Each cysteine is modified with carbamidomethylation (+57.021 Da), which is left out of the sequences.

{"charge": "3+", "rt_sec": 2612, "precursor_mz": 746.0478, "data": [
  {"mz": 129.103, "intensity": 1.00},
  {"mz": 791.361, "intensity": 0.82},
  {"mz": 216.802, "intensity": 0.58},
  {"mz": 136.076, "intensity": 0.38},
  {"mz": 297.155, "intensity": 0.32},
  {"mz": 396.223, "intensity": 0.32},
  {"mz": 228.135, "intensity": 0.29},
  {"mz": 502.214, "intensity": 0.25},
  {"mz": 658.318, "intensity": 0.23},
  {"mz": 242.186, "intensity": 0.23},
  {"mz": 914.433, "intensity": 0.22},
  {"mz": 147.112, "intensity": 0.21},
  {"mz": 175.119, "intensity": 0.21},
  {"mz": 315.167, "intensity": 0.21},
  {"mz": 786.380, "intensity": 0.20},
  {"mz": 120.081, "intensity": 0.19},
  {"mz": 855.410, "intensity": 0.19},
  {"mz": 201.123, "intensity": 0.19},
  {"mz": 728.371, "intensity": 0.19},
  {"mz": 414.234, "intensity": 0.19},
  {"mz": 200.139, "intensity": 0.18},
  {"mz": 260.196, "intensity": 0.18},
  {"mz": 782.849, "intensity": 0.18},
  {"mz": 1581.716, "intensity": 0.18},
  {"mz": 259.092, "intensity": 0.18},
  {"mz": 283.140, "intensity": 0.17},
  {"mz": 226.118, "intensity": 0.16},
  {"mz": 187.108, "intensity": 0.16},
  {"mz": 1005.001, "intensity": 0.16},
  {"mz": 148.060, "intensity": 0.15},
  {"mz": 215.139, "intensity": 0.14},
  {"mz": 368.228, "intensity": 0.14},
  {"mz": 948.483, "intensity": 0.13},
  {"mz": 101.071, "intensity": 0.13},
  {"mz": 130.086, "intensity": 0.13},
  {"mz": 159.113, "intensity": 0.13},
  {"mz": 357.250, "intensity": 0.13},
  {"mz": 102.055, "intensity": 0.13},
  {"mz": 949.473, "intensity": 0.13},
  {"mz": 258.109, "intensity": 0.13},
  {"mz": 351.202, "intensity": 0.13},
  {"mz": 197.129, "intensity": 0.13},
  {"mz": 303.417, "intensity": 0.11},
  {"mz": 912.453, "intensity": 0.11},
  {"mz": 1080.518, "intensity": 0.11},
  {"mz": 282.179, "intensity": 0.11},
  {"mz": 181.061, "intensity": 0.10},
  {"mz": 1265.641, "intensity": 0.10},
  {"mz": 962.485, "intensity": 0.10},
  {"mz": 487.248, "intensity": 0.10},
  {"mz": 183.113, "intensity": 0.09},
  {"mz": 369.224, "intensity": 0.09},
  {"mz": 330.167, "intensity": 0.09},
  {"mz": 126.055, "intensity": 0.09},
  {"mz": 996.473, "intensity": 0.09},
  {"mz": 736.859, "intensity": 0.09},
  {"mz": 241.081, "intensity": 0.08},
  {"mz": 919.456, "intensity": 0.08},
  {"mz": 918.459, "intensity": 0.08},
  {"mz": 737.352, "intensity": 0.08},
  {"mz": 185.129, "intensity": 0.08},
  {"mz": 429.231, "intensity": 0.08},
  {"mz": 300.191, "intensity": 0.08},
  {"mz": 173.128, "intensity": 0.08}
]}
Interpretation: GGLSVIKPPTDEQQQRPQEE, very strong
Modifications: none
Chemical formula: C94H154N28O35
Theoretical neutral mass: 2235.1131 Da
Error: +3.8 ppm
Backbone bonds with an ion: 10 of 19
Precursor neutral mass: 2235.122 Da
Termini: one end was not made by the enzyme
Residues whose order the peaks leave open: G1-L3, P8-Q13, P17-E19
Identified fragments:
m/z 101.071: immonium Q
m/z 102.055: immonium E
m/z 148.060: y_1
m/z 200.139: a_3
m/z 228.135: b_3
m/z 259.092: y_2-H2O
m/z 282.179: int LSV-H2O
m/z 297.155: b_4-H2O
m/z 300.191: int LSV
m/z 315.167: b_4
m/z 368.228: b_8-NH3 2+
m/z 396.223: b_5-H2O
m/z 414.234: b_5
m/z 502.214: y_4
m/z 658.318: y_5
m/z 782.849: y_13-NH3 2+
m/z 786.380: y_6
m/z 791.361: y_13 2+
m/z 855.410: y_14 2+
m/z 914.433: y_7
m/z 1005.001: y_17 2+
m/z 1581.716: y_13

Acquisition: The protease here was trypsin. Fragmentation was done with HCD.